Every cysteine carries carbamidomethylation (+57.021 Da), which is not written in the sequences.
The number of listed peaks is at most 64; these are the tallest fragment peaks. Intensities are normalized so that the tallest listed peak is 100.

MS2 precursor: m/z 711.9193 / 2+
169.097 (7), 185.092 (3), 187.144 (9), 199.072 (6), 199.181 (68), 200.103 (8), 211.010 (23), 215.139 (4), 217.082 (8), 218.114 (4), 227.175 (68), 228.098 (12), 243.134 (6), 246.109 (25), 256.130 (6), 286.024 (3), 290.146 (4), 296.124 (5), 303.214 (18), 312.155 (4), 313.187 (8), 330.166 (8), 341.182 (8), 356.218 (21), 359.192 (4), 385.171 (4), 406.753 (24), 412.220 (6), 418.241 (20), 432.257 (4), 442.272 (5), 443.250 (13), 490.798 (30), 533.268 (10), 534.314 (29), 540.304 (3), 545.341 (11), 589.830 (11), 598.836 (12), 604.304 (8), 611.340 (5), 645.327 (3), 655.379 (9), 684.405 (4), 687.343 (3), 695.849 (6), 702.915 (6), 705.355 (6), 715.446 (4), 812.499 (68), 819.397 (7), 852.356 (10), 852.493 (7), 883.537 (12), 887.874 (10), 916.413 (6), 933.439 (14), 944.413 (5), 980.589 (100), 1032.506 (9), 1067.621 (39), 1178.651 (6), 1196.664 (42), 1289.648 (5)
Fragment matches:
m/z 169.10: internal PA
m/z 185.09: internal SP
m/z 199.07: internal ES-H2O
m/z 199.18: a2
m/z 215.14: internal LE-CO
m/z 217.08: internal ES
m/z 227.18: b2
m/z 243.13: internal LE
m/z 256.13: internal SPA
m/z 303.21: y2
m/z 312.16: internal LES-H2O
m/z 330.17: internal LES
m/z 356.22: b3
m/z 385.17: internal ESPA
m/z 406.75: y7²⁺
m/z 432.26: y3
m/z 442.27: y8²⁺
m/z 443.25: b4
m/z 490.80: y9²⁺
m/z 534.31: y10²⁺
m/z 540.30: b5
m/z 545.34: y4
m/z 589.83: y11-H2O²⁺
m/z 598.84: y11²⁺
m/z 611.34: b6
m/z 655.38: y12²⁺
m/z 702.92: precursor-H2O²⁺
m/z 715.45: y6
m/z 812.50: y7
m/z 883.54: y8
m/z 980.59: y9
m/z 1067.62: y10
m/z 1178.65: y11-H2O
m/z 1196.66: y11
Peptide candidates:
#1 LLESPAPGIIERK (near certain)
Precursor error: -0.1 ppm | Bond coverage: 10 of 12 | Organism: Synechocystis sp. | Neutral mass: 1421.824 Da | Order taken from the database: G8-I9, R12-K13

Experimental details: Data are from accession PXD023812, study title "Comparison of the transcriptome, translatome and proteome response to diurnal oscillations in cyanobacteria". Sample species: Synechocystis sp. PCC 6803 substr. GT-I. The sample: strain: PCC 6803 substrain GT-I; material: cells; medium: BG-11; setting: turbidostat photobioreactor, artificial day-night light regime, 7% CO2. Enzyme: trypsin. Spectra were acquired by HCD fragmentation; the instrument was Q Exactive HF.